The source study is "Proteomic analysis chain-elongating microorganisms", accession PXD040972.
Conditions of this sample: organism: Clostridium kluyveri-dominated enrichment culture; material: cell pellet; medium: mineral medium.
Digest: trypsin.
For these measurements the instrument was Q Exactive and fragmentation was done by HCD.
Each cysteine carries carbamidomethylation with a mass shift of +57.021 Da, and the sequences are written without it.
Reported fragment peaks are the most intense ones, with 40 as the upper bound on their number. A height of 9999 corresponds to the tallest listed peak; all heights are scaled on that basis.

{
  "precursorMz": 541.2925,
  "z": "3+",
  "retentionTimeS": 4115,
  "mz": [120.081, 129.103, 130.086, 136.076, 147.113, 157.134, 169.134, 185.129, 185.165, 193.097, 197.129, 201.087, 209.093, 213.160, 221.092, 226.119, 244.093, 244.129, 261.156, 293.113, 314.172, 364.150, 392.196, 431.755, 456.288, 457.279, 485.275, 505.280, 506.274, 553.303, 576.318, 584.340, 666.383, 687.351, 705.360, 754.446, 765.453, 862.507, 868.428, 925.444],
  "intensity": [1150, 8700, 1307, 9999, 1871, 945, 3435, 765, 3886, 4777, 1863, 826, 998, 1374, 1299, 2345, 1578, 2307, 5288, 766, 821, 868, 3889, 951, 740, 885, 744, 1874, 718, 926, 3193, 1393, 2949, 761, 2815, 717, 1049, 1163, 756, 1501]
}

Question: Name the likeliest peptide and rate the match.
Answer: VLKDQIGYEALMNK (confidence 99%)

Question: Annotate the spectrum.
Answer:
129.10: y1-H2O
130.09: y1-NH3
136.08: Y immonium
147.11: y1
157.13: AL-CO internal
185.13: AL internal
185.17: a2
193.10: GY-CO internal
201.09: EA internal
213.16: b2
221.09: GY internal
244.09: DQ internal
244.13: y2-NH3
261.16: y2
293.11: YE internal
314.17: EAL internal
364.15: YEA internal
392.20: y3
485.28: LKDQ internal
505.28: y4
576.32: y5
584.34: b5
687.35: y6-H2O
705.36: y6
754.45: b7
868.43: y7
925.44: y8

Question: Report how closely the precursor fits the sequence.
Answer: The theoretical value, m/z 541.2921, yields a relative error of +0.7 ppm.

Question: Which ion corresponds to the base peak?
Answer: Assignment for m/z 136.076: Y immonium, i.e. the immonium ion of tyrosine.

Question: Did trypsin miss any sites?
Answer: 1 left uncut: after K3.

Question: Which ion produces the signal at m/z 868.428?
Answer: The ion y7 gives the peak at m/z 868.428; it corresponds to the last 7 residues (YEALMNK), charge 1+.